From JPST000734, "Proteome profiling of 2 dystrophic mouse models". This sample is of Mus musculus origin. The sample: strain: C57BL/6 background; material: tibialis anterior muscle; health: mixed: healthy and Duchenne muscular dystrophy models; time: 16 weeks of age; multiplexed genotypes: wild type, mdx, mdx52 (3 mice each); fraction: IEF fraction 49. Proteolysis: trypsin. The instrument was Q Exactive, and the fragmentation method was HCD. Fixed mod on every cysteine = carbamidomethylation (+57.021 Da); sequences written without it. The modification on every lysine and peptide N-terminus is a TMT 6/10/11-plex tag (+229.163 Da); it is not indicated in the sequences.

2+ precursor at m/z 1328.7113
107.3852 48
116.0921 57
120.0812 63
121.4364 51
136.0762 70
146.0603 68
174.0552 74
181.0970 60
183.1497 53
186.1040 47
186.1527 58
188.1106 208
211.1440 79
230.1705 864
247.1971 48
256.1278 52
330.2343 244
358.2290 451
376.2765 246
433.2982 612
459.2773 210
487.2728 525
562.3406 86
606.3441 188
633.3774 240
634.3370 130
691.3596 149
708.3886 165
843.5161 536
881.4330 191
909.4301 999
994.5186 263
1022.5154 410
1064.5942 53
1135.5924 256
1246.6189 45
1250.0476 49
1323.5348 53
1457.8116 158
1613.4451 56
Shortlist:
  QEFGW(+31.99)IIPTLM(+15.99)GYPLAEGK [0.85]
Modified residues: dioxidation on W5 and oxidation on M11 | Chemical formula: C118[13C]8H192N24[15N]2O34S | Monoisotopic mass: 2655.4024 Da | Share of listed intensity explained: 85% | Organism: Mus musculus | Precursor neutral mass: 2655.408 Da | Order not fixed by the main ion series: P8-Y13, P14-L15
Peak assignments: 909.4301 is b(5); 230.1705 is whole tag; 433.2982 is y(2); 843.5161 is y(6); 487.2728 is b(2); 358.2290 is b(1); 1022.5154 is b(6); 994.5186 is a(6); 1135.5924 is b(7); 376.2765 is y(1); 330.2343 is a(1); 633.3774 is y(4); 459.2773 is a(2); 881.4330 is a(5); 606.3441 is a(3); 1457.8116 is y(12)-CH4SO; 691.3596 is b(4); 634.3370 is b(3); 562.3406 is y(3); 211.1440 is int(IP); 136.0762 is Imm-Y; 120.0812 is Imm-F; 183.1497 is int(IP-CO)